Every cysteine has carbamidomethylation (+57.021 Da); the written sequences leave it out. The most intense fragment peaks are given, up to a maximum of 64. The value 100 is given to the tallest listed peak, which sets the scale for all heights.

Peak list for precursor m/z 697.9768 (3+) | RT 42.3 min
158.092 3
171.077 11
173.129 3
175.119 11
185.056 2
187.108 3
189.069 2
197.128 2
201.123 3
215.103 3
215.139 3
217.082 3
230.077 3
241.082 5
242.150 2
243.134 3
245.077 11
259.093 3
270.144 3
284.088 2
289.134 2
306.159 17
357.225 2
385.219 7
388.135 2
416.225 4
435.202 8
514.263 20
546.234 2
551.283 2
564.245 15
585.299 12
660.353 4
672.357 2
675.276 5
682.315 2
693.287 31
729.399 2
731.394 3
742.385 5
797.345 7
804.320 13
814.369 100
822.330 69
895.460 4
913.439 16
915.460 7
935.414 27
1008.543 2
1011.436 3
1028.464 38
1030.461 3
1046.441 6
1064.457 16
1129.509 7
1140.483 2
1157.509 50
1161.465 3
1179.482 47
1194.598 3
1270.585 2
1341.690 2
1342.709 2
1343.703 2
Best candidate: REVEANDVDEIEEEEMR (prob. 0.99)
Modifications: none | Mass error: +1.1 ppm | Intensity explained: 88% | Backbone bonds with an ion: 13 of 16 | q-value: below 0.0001 | Protein match: Cofilin, actophorin, putative (G4LX89)
Interpreted peaks: 175.12 = y1 +R, 306.16 = y2 +M, 435.20 = y3 +E, 564.25 = y4 +E, 693.29 = y5 +E, 822.33 = y6 +E, 935.41 = y7 +I, 1064.46 = y8 +E, 1179.48 = y9 +D, 385.22 = b3 +REV, 514.26 = b4 +E, 585.30 = b5 +A, 814.37 = b7 +ND, 913.44 = b8 +V, 1028.46 = b9 +D, 1157.51 = b10 +E, 1270.59 = b11 +I, 158.09 = y1-NH3, 289.13 = y2-NH3, 546.23 = y4-H2O, 675.28 = y5-H2O, 804.32 = y6-H2O, 1046.44 = y8-H2O, 1161.47 = y9-H2O, 682.32 = b6-NH3, 797.35 = b7-NH3, 1011.44 = b9-NH3, 1140.48 = b10-NH3, 357.23 = a3, 1129.51 = a10, 187.11 = internal-DV-CO, 215.10 = internal-DV, 215.14 = internal-EI-CO, 217.08 = internal-DE-CO, 230.08 = internal-ND, 241.08 = internal-EE-H2O, 243.13 = internal-EI, 245.08 = internal-DE, 259.09 = internal-EE, 388.14 = internal-EEE

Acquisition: Source species: Schistosoma mansoni. Experimental condition: material: esophageal fragment; time: adult, 45 days after mouse infection. Proteins were subjected to digestion with trypsin.